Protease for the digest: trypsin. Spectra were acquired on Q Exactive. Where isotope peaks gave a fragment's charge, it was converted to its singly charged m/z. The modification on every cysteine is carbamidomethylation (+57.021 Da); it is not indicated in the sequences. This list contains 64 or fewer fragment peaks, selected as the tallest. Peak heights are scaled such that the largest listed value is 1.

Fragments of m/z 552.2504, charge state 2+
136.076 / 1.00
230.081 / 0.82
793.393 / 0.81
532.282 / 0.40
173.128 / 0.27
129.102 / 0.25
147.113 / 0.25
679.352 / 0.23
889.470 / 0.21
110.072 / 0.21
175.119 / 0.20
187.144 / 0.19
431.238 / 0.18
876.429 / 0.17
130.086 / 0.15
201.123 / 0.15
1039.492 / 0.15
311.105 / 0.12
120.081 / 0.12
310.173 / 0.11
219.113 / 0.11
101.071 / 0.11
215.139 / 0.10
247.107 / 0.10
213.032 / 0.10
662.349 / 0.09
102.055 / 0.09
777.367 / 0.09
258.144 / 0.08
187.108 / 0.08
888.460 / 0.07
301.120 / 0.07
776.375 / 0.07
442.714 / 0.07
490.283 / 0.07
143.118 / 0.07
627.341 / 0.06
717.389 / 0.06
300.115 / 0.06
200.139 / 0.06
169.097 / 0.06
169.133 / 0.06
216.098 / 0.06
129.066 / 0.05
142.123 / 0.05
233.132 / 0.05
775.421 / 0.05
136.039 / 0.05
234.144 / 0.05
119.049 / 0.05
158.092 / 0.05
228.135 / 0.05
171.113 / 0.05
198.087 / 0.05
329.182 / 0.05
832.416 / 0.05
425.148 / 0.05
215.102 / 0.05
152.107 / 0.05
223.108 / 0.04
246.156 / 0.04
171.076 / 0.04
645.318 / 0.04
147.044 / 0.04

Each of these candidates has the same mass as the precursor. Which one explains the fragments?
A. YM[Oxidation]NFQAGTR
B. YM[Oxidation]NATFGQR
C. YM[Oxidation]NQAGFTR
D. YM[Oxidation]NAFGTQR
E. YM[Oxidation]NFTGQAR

Candidate E, YM[Oxidation]NFTGQAR. Series b and y, matched ions: 6 for A, 5 for B, 5 for C, 5 for D and 8 for E.

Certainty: 0.99
Marked peaks: 101.071 is immonium Q, 120.081 is immonium F, 136.076 is immonium Y, 158.092 is y1-NH3, 175.119 is y1, 246.156 is y2, 247.107 is b2-CH4SO, 311.105 is b2, 425.148 is b3, 431.238 is y4, 532.282 is y5, 679.352 is y6, 793.393 is y7, 876.429 is y8-CH4SO